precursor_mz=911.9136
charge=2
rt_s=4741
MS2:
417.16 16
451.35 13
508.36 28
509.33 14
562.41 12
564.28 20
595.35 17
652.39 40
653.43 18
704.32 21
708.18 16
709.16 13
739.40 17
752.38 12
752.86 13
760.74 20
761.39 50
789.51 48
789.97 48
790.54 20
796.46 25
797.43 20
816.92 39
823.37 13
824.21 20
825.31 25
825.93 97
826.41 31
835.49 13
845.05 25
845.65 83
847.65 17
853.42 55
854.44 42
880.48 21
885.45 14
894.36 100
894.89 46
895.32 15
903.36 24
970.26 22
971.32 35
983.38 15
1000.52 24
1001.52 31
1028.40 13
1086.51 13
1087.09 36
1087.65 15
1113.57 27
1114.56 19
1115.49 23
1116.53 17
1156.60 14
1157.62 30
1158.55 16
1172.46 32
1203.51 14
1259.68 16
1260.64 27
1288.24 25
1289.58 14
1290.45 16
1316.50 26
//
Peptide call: [Acetyl]-MEGGFGSDFGGSGSGK[TMTpro] - confident
Modified residues: acetylation on the N-terminus and a TMTpro tag on K16 | Monoisotopic mass: 1821.8164 Da | Precursor error: -2.1 ppm | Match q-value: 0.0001 | Protein: Mitochondrial import inner membrane translocase subunit Tim13 (TIMM13, Q9Y5L4) | Position in protein: 1-16 | Species: Homo sapiens
Ions assigned: 417.16 -> b4, 451.35 -> y1, 508.36 -> y2, 564.28 -> b5, 595.35 -> y3, 652.39 -> y4, 653.43 -> y4 iso1, 708.18 -> b7, 739.40 -> y5, 796.46 -> y6, 823.37 -> b8, 835.49 -> y7-H2O, 853.42 -> y7, 970.26 -> b9, 1000.52 -> y8, 1115.49 -> y9, 1116.53 -> y9 iso1, 1259.68 -> y11

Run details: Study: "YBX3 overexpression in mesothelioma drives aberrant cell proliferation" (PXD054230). This one is from Homo sapiens. Conditions of this sample: material: cultured cells; mixed conditions: mesothelioma patient-derived cell lines 7T, 8T, 13T and healthy primary control cells. Protease: trypsin. Instrument: Orbitrap Fusion Lumos; fragmentation: CID. Expect fragment mass errors of up to 0.5 m/z.